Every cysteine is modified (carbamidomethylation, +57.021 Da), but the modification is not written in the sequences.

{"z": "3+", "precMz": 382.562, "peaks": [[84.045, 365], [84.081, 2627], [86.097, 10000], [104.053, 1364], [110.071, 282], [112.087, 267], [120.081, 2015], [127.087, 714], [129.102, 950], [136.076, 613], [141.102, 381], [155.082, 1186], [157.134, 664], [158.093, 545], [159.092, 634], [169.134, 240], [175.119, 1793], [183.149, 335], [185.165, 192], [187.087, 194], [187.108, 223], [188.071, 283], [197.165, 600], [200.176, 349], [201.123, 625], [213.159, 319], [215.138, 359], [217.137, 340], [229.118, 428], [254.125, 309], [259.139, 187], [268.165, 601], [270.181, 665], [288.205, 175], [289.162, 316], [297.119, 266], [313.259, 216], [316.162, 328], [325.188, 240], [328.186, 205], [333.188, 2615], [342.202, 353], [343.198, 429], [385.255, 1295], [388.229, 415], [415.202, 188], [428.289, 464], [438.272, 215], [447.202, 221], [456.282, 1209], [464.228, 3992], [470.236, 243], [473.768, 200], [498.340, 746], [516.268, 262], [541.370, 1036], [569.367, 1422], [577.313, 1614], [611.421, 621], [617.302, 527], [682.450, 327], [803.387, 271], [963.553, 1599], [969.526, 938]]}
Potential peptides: {"KVDLIIMGTR": "firm, 99%"}
Calculated monoisotopic mass: 1144.6638 Da
Matched intensity: 62%
Bond coverage: 6 of 9
Protein: UspA domain-containing protein (NEMVEDRAFT_v1g242155, A7S1B4)
Protein positions: 113-122
Taxon: Nematostella vectensis
Measured neutral mass: 1144.664 Da
Order taken from the database: K1-D3, G8-T9
Assignments: 86.097 immonium L/I; 464.228 y4; 84.081 immonium K-NH3; 333.188 y3; 175.119 y1; 577.313 y5; 569.367 b5; 104.053 immonium M; 456.282 b4; 541.370 a5; 201.123 internal DL-CO; 158.093 y1-NH3; 428.289 a4; 343.198 b3; 229.118 internal DL; 342.202 internal DLI; 200.176 a2; 316.162 y3-NH3; 682.450 b6; 289.162 y5++; 112.087 immonium R-NH3; 325.188 b3-H2O; 447.202 y4-NH3; 438.272 b4-H2O; 328.186 internal VDL; 259.139 y2-NH3

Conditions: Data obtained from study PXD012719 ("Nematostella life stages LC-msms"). Species of origin: Nematostella vectensis. Proteolytic enzyme: trypsin. The mass spectrometer used for acquisition was Q Exactive. These are deconvoluted peaks, so an ion of higher charge, the precursor included, can appear at its 1+ m/z.